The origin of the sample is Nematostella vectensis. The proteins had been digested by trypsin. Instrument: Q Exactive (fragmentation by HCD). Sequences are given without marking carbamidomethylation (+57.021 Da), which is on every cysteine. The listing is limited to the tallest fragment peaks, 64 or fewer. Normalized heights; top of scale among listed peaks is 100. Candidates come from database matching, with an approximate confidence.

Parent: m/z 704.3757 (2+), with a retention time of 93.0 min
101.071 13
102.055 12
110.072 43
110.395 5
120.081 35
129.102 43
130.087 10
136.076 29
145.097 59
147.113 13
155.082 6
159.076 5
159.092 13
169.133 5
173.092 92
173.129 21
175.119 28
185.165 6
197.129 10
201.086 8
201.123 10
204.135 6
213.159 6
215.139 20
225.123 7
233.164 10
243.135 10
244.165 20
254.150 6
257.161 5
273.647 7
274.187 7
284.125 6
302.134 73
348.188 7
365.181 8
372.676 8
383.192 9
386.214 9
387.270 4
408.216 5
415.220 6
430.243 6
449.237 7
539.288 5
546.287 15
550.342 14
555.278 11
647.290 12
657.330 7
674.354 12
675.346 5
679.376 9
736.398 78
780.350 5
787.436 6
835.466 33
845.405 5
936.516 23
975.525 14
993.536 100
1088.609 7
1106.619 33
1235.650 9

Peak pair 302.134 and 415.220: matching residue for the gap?
The spacing of 113.086 matches leucine or isoleucine (L/I), whose residue mass is 113.084.

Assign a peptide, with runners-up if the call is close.
TAELGTVGEYLVR [0.99]

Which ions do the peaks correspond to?
102.06 = imm E; 136.08 = imm Y; 145.10 = a2; 155.08 = b2-H2O; 159.08 = int. GT; 173.09 = b2; 173.13 = int. TV-CO; 175.12 = y1; 185.17 = int. LV-CO; 201.09 = int. AE; 201.12 = int. TV; 213.16 = int. LV; 215.14 = int. EL-CO; 225.12 = int. EL-H2O; 243.14 = int. EL; 257.16 = y2-NH3; 274.19 = y2; 284.13 = b3-H2O; 302.13 = b3; 387.27 = y3; 415.22 = b4; 555.28 = b6-H2O; 679.38 = y5; 736.40 = y6; 835.47 = y7; 936.52 = y8; 975.53 = y9-H2O; 993.54 = y9; 1088.61 = y10-H2O; 1106.62 = y10

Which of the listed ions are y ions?
y1, y2, y3, y5, y6, y7, y8, y9 and y10.

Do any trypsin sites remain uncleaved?
Zero.

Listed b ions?
b2, b3 and b4.